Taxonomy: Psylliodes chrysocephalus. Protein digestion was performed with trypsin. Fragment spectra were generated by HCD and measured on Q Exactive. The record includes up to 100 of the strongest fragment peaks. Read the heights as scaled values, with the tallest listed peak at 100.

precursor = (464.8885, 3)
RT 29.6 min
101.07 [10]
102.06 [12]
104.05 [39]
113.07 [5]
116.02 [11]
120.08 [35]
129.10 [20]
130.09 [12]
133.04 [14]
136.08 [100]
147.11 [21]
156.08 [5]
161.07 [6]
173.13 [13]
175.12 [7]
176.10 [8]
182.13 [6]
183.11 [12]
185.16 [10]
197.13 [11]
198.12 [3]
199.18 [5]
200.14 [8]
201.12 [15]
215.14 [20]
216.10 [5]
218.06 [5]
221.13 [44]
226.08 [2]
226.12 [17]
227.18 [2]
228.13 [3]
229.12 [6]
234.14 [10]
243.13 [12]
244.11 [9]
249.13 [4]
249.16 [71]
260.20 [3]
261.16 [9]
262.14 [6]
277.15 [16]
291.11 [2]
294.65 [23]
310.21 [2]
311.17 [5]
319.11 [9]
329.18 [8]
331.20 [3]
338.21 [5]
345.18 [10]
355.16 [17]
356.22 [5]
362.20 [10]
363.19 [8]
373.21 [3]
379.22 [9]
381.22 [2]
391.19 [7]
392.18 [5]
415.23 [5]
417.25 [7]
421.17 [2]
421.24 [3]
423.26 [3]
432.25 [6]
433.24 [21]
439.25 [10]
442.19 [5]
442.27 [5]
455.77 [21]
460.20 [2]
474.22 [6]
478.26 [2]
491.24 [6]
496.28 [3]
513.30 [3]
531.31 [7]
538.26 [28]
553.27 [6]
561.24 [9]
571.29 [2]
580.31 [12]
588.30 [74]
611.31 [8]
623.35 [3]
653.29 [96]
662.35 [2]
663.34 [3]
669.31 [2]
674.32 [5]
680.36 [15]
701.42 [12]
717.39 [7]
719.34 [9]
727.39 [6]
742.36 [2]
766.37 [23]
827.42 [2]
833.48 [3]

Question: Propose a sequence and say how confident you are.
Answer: ELITGC[+57.0215]MPQESK (very strong, 99%)

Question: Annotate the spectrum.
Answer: y1 147.11, y2 234.14, y3 363.19, y4 491.24, y5 588.30, y5++ 294.65, y6 719.34, b2 243.13, b3 356.22, b6 674.32, y1-H2O 129.10, y1-NH3 130.09, y3-H2O 345.18, y4-NH3 474.22, b3-H2O 338.21, b4-H2O 439.25, b5-H2O 496.28, a1 102.06, a2 215.14, internal-TGC[+57.0215] 319.11, internal-PQE 355.16, internal-PQES 442.19, immonium Q 101.07, immonium M 104.05, immonium C(cam) 133.04
Further peaks fit a co-eluting peptide: YLDFSER [z=2] - y1 175.12, b2 277.15, y3 391.19, b3 392.18, y4 538.26, y5 653.29, y6 766.37